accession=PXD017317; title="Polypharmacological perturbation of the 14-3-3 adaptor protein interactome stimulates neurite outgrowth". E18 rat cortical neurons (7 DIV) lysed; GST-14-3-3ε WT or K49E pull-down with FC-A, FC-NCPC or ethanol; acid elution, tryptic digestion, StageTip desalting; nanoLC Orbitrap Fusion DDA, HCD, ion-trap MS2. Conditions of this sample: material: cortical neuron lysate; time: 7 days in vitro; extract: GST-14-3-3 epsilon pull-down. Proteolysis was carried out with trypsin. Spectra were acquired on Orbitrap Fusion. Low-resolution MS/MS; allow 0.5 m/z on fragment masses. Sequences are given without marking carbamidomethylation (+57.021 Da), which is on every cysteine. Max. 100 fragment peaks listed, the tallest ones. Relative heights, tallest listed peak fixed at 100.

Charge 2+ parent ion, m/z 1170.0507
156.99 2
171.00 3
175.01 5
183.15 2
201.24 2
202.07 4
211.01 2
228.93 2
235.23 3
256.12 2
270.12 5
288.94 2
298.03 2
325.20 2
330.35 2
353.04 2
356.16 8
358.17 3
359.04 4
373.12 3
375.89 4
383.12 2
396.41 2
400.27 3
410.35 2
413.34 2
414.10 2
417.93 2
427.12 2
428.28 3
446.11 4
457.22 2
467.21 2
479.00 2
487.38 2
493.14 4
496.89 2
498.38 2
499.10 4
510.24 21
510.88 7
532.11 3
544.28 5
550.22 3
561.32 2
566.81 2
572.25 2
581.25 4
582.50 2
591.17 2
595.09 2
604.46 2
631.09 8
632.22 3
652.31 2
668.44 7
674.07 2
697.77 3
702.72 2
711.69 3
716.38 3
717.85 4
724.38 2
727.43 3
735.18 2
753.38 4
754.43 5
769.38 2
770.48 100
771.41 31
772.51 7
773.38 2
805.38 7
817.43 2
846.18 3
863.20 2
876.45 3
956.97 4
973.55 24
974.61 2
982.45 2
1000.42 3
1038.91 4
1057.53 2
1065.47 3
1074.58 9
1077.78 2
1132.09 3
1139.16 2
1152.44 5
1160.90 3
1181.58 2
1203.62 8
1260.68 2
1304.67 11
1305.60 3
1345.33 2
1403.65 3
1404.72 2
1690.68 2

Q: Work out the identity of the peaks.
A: b3 at 288.94, b4-H2O at 358.17, b4-NH3 at 359.04, y3 at 413.34, b5-NH3 at 446.11, y4-NH3 at 493.14, y4 at 510.24, b6-H2O at 532.11, b6 at 550.22, y5 at 581.25, b7-H2O at 631.09, y6 at 668.44, y7 at 805.38, y15++ at 817.43, y8 at 876.45, y9 at 973.55, y9 M+1 at 974.61, y10 at 1074.58, y11 at 1203.62, y12 at 1304.67, y12 M+1 at 1305.60, y13 at 1403.65, y13 M+1 at 1404.72

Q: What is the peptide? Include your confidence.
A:
* SSNSSSVGTEVTETPAHSAPHTR - 99%

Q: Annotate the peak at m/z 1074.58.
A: The identity of the m/z 1074.58 peak is y10: the last 10 residues (TPAHSAPHTR), charge 1+.

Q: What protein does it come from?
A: Neuron navigator 1 (Nav1, D4A5I4), residues 1545 to 1567; it is shared, with other genes numbering 1.